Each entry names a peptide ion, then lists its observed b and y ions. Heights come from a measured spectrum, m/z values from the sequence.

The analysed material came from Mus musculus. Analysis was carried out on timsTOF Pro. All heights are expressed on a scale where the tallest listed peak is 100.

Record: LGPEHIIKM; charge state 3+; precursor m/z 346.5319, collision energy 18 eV
385.715 <25> "y6++"
391.237 <18> "y3"
397.208 <12> "b4"
434.241 <26> "y7++"
462.752 <100> "y8++"
504.321 <20> "y4"
534.267 <24> "b5"
641.380 <18> "y5"
647.351 <23> "b6"
770.423 <15> "y6"

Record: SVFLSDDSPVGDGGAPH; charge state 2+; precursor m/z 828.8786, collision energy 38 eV
334.176 <72> "b3"
381.188 <41> "y4"
438.210 <29> "y5"
447.260 <55> "b4"
553.237 <37> "y6"
610.258 <40> "y7"
649.319 <30> "b6"
764.346 <49> "b7"
806.379 <100> "y9"
851.378 <93> "b8"
893.411 <30> "y10"
1008.438 <46> "y11"
1047.499 <8> "b10"

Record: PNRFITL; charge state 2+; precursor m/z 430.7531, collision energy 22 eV
368.204 <38> "b3"
515.273 <69> "b4"
628.357 <93> "b5"
649.403 <46> "y5"
729.404 <43> "b6"
763.446 <100> "y6"

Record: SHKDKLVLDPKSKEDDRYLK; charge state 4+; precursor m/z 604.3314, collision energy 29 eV
347.698 <54> "y5++"
355.203 <25> "b6++"
404.737 <100> "b7++"
423.260 <41> "y3"
461.279 <29> "b8++"
468.220 <44> "b4"
518.793 <53> "b9++"
577.296 <43> "y9++"
579.361 <42> "y4"
596.315 <13> "b5"
641.344 <40> "y10++"
689.870 <66> "y11++"
694.388 <38> "y5"
709.399 <22> "b6"
738.930 <50> "b13++"
747.383 <56> "y12++"
803.925 <45> "y13++"
808.468 <25> "b7"
809.415 <27> "y6"
853.460 <35> "y14++"
860.965 <56> "b15++"
910.002 <37> "y15++"
938.458 <13> "y7"
1036.579 <35> "b9"
1066.553 <32> "y8"

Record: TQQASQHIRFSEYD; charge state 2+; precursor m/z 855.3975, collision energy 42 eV
297.108 <50> "y2"
429.209 <100> "b4"
513.183 <43> "y4"
516.241 <81> "b5"
644.300 <44> "b6"
781.359 <61> "b7"
816.352 <11> "y6"
894.443 <38> "b8"
929.436 <36> "y7"
1066.495 <20> "y8"

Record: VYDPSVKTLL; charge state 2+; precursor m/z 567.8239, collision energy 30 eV
346.234 <10> "y3"
378.166 <35> "b3"
474.329 <25> "y4"
562.251 <15> "b5"
573.397 <13> "y5"
660.429 <14> "y6"
661.319 <16> "b6"
757.482 <100> "y7"
789.414 <6> "b7"
872.509 <39> "y8"
890.462 <9> "b8"
1003.546 <13> "b9"
1035.572 <20> "y9"

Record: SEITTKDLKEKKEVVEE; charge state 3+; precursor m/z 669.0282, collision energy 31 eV
330.166 <71> "b3"
376.171 <43> "y3"
495.261 <41> "y8++"
573.306 <68> "b10++"
615.851 <95> "y10++"
660.356 <45> "b6"
673.364 <92> "y11++"
701.401 <63> "b12++"
737.412 <47> "y12++"
765.922 <52> "b13++"
775.383 <49> "b7"
787.935 <44> "y13++"
815.457 <79> "b14++"
838.459 <100> "y14++"
860.472 <24> "y7"
864.991 <88> "b15++"
895.001 <50> "y15++"
929.512 <49> "b16++"
989.515 <11> "y8"

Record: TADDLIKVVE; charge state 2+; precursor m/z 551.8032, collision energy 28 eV
403.146 <39> "b4"
474.292 <100> "y4"
516.230 <28> "b5"
587.376 <64> "y5"
700.460 <31> "y6"
815.487 <49> "y7"
856.477 <44> "b8"
930.514 <65> "y8"
1001.551 <51> "y9"

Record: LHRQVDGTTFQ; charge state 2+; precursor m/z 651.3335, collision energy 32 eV
634.378 <80> "b5"
749.405 <43> "b6"
806.427 <100> "b7"
895.416 <100> "y8"
907.474 <100> "b8"
1008.522 <98> "b9"
1051.517 <68> "y9"

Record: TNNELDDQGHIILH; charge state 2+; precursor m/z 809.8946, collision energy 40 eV
330.141 <14> "b3"
382.245 <77> "y3"
459.183 <79> "b4"
495.329 <56> "y4"
572.267 <100> "b5"
632.388 <47> "y5"
687.294 <62> "b6"
689.409 <61> "y6"
802.321 <73> "b7"
817.468 <82> "y7"
932.495 <66> "y8"
1047.522 <57> "y9"

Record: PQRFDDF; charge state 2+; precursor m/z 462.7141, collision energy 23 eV
382.220 <20> "b3"
529.288 <16> "b4"
543.209 <17> "y4"
644.315 <29> "b5"
699.310 <83> "y5"
759.342 <100> "b6"
827.368 <77> "y6"

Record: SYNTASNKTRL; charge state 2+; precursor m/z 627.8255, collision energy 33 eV
365.146 <21> "b3"
389.251 <22> "y3"
466.193 <20> "b4"
517.346 <18> "y4"
537.230 <15> "b5"
624.262 <5> "b6"
631.389 <32> "y5"
718.421 <100> "y6"
738.305 <6> "b7"
789.458 <72> "y7"
866.400 <3> "b8"
890.505 <45> "y8"
967.448 <11> "b9"
1004.548 <51> "y9"

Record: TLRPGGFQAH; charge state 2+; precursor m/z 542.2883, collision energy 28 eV
371.240 <100> "b3"
502.241 <61> "y4"
559.262 <50> "y5"
582.336 <9> "b6"
616.284 <18> "y6"
713.337 <48> "y7"
729.404 <87> "b7"
857.463 <94> "b8"
869.438 <66> "y8"
928.500 <93> "b9"